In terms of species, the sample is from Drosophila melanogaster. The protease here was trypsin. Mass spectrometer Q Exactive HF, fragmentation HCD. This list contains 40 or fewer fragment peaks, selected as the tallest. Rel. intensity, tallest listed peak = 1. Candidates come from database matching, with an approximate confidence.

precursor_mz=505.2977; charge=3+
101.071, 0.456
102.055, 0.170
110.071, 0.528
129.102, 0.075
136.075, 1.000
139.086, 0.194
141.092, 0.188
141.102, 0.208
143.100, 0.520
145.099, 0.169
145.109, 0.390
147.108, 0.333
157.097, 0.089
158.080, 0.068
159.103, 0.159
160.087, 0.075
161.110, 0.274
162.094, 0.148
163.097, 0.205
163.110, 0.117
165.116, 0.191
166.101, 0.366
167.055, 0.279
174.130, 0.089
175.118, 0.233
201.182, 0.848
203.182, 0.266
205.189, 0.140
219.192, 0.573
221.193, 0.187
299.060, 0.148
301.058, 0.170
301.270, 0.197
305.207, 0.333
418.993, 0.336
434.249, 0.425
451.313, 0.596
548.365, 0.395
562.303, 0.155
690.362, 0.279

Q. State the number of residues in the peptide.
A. A total of 7 residues.

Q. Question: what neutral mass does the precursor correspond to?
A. 1512.871 Da, found by subtracting 1.00728 from the m/z and multiplying the difference by 3.

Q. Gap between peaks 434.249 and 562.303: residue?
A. The observed gap, 128.054, agrees with the residue mass of glutamine (Q), 128.059.

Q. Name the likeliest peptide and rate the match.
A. [iTRAQ8plex]-EQQLYPK[iTRAQ8plex]
Confidence in the match: 98%

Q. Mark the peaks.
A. 136.075 [immonium Y], 451.313 [y1], 101.071 [immonium Q], 434.249 [b1], 548.365 [y2], 305.207 [intact tag], 690.362 [b3], 102.055 [immonium E], 562.303 [b2]